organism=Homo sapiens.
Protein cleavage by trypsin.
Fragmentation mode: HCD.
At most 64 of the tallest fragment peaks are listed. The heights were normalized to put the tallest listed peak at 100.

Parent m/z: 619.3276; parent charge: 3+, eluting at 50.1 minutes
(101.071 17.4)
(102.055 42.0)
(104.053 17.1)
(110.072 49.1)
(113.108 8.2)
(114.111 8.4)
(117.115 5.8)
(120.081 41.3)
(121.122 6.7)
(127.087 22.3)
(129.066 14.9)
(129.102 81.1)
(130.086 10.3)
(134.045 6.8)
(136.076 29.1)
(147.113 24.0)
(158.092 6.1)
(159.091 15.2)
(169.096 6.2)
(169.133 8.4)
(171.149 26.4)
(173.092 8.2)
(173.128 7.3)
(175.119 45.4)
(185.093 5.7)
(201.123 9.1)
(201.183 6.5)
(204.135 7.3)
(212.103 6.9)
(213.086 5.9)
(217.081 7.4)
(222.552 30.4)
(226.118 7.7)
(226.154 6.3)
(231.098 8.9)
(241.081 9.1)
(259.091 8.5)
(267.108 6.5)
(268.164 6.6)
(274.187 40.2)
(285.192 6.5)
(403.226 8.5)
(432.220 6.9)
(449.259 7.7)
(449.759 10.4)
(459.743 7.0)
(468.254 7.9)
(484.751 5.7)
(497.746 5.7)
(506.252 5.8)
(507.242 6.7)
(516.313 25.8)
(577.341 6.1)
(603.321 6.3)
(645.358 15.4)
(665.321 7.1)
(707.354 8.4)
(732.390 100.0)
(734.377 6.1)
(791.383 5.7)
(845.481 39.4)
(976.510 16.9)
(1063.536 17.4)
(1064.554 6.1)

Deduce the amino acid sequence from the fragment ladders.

At charge 3+, a precursor m/z of 619.3276 gives a neutral mass of 1854.961 Da.

y series, C-terminal end first, starting from the mass of water plus a proton (19.018):
y1 175.119: +156.101 = R
y2 274.187: +99.068 = V
y3 403.226: +129.039 = E
y4 516.313: +113.087 = L/I
y5 645.358: +129.045 = E
y6 732.390: +87.032 = S
y7 845.481: +113.091 = L/I
y8 976.510: +131.029 = M
y9 1063.536: +87.026 = S
Difference between MH+ and the last y ion: 792.43 = an open gap

Putting the steps together: (792.43 Da)SMLSELEVR. This is not a full sequence. Each L may be isoleucine.

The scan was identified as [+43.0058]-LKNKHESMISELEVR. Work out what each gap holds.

792.43 Da is [+43.0058]-LKNKHE, whose residues add up to 792.424.
The peptide's calculated mass is 1854.962 Da.

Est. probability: 0.99
Marked peaks:
y1 +R: 175.119
y2 +V: 274.187
y3 +E: 403.226
y4 +L: 516.313
y5 +E: 645.358
y6 +S: 732.390
y7 +I: 845.481
y8 +M: 976.510
y9 +S: 1063.536
y11^2 +HE: 665.321
b2 +[+43.0058]-LK: 285.192
b8^2: 506.252
y1-NH3: 158.092
b2-NH3: 268.164
b7-NH3^2: 432.220
b8-NH3^2: 497.746
a1: 129.102
IS-CO internal: 173.128
IS internal: 201.123
ES internal: 217.081
HE internal: 267.108
Imm-E: 102.055
Imm-M: 104.053
Imm-H: 110.072